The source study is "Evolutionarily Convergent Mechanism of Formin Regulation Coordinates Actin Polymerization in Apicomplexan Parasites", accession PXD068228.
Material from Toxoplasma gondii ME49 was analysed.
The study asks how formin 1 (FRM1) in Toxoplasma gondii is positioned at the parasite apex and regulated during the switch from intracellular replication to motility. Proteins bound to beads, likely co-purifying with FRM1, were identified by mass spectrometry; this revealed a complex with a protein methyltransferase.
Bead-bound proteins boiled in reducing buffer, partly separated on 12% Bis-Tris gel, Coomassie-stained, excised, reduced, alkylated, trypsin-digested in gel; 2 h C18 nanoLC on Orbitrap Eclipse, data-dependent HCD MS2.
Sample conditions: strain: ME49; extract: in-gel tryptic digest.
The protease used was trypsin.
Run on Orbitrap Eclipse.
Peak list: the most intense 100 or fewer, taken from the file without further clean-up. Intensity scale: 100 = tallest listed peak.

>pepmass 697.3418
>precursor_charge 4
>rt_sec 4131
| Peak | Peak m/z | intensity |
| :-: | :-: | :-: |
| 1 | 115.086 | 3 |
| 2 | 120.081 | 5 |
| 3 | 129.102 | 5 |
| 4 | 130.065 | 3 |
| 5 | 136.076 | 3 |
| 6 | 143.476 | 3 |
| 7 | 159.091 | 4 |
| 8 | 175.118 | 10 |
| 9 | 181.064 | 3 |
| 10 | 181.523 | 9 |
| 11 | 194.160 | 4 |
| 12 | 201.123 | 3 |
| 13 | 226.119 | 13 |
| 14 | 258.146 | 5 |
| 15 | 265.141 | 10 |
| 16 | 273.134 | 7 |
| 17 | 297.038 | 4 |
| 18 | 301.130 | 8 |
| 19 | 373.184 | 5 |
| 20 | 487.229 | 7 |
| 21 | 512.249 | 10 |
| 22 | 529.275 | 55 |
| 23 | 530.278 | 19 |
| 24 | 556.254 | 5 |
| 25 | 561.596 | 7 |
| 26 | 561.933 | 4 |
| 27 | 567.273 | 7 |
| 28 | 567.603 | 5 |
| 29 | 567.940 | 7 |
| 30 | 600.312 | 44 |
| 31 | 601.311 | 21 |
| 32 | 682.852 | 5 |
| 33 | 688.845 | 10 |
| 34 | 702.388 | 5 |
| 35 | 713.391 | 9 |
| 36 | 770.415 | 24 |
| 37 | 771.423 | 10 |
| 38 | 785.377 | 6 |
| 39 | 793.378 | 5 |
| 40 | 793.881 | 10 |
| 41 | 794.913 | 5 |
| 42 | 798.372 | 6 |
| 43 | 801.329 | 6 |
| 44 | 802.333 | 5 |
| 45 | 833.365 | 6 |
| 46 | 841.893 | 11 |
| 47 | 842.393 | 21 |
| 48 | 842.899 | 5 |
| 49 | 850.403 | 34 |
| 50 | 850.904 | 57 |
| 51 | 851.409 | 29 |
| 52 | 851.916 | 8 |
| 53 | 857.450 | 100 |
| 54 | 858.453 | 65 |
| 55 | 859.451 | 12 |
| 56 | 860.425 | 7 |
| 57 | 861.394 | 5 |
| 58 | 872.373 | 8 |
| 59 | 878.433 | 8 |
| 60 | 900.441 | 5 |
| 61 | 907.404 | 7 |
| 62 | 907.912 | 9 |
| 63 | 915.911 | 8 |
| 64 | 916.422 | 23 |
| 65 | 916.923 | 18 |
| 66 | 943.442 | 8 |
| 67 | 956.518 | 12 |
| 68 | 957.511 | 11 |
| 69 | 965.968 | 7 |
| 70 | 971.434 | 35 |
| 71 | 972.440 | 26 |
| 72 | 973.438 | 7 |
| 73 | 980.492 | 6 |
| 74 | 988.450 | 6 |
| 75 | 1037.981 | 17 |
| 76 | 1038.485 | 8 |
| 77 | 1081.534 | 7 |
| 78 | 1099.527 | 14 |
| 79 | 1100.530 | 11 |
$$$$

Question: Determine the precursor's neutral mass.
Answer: Result 2785.338 Da; calc: (m/z − 1.00728) × 4.

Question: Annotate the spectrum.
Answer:
175.118	y1 +R
529.275	y4 +PQE
265.141	y4^2
600.312	y5 +A
713.391	y6 +I
770.415	y7 +G
857.450	y8 +S
956.518	y9 +V
301.130	b2 +NW
801.329	b6
872.373	b7 +A
971.434	b8 +V
1099.527	b9 +K
793.378	b13^2
850.403	b14^2 +N
567.273	b14^3
915.911	b15^2 +M
512.249	y4-NH3
841.893	b14-NH3^2
907.404	b15-NH3^2
273.134	a2
943.442	a8
226.119	int PQ
258.146	int SGI
487.229	int PQFN
120.081	immonium F
159.091	immonium W
530.278	y4+i
567.603	b14^3+i
567.940	b14^3+2i
601.311	y5+i
771.423	y7+i
793.881	b13^2+i
802.333	b6+i
842.393	b14-NH3^2+i
842.899	b14-NH3^2+2i
850.904	b14^2+i
851.409	b14^2+2i
851.916	b14^2+3i
858.453	y8+i
859.451	y8+2i
907.912	b15-NH3^2+i
972.440	b8+i
973.438	b8+2i
1100.530	b9+i

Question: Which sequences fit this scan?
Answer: NWNDRDAVKPQFNNMVSGIAPQER [0.99]

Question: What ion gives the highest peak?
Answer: The peak at m/z 857.450 is assigned to y8, which represents the last 8 residues (SGIAPQER), charge 1+.